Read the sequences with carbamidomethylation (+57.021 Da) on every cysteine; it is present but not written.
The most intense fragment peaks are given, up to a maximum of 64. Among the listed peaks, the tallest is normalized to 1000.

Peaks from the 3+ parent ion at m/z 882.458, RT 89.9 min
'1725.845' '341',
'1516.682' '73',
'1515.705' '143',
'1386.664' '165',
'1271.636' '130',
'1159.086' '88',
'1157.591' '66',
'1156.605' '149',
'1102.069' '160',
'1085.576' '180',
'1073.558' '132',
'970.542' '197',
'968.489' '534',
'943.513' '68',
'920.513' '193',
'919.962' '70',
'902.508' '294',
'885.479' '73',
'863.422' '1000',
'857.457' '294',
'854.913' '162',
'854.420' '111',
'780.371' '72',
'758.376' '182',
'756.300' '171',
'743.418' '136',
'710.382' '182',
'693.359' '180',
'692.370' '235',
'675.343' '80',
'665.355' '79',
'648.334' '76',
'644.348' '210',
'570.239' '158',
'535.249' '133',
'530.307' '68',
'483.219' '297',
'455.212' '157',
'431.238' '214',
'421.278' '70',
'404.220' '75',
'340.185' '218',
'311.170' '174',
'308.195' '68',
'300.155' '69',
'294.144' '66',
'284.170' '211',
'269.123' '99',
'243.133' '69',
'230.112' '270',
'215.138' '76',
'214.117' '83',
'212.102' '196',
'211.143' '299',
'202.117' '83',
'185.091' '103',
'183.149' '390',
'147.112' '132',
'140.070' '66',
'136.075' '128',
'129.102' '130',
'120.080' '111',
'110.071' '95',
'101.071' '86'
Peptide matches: {"QTVNGPLPLPLEDDADLNVNVFHK": 0.99}
Elemental formula: C118H185N31O38 | Theoretical neutral mass: 2644.3497 Da | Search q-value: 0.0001 | Precursor neutral mass: 2644.352 Da
Ion assignments:
m/z 101.071: a1
m/z 110.071: imm H
m/z 120.080: imm F
m/z 129.102: y1-H2O
m/z 147.112: y1
m/z 183.149: internal PL-CO
m/z 202.117: a2
m/z 211.143: internal PL
m/z 212.102: b2-H2O
m/z 214.117: internal VN
m/z 215.138: internal LE-CO
m/z 230.112: b2
m/z 243.133: internal LE
m/z 269.123: internal NGP
m/z 284.170: y2
m/z 300.155: internal ADL
m/z 308.195: internal PLP
m/z 311.170: b3-H2O
m/z 340.185: internal PLE
m/z 421.278: internal PLPL
m/z 431.238: y3
m/z 455.212: internal PLED
m/z 483.219: b5-NH3
m/z 530.307: y4
m/z 570.239: internal PLEDD
m/z 644.348: y5
m/z 692.370: b7-H2O
m/z 693.359: b7-NH3
m/z 710.382: b7
m/z 743.418: y6
m/z 854.420: y15-H2O++
m/z 854.913: y15-NH3++
m/z 857.457: y7
m/z 863.422: y15++
m/z 902.508: b9-H2O
m/z 919.962: y16++
m/z 920.513: b9
m/z 968.489: y17++
m/z 970.542: y8
m/z 1073.558: y19++
m/z 1085.576: y9
m/z 1102.069: y20++
m/z 1156.605: y10
m/z 1159.086: y21++
m/z 1271.636: y11
m/z 1386.664: y12
m/z 1515.705: y13
m/z 1725.845: y15

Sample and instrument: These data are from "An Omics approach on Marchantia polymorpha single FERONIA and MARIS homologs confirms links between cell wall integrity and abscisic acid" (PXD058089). The sample was obtained from Marchantia polymorpha. Conditions of this sample: run type: fraction series; material: thallus with rhizoids; pooled conditions: Tak-1, Tak-2, Mpfer-1, Mpmri-1; extract: strong cation exchange fractionation; fraction: SCX fraction 7. Digestion protease: trypsin. Spectra were recorded on Q Exactive Plus using HCD fragmentation.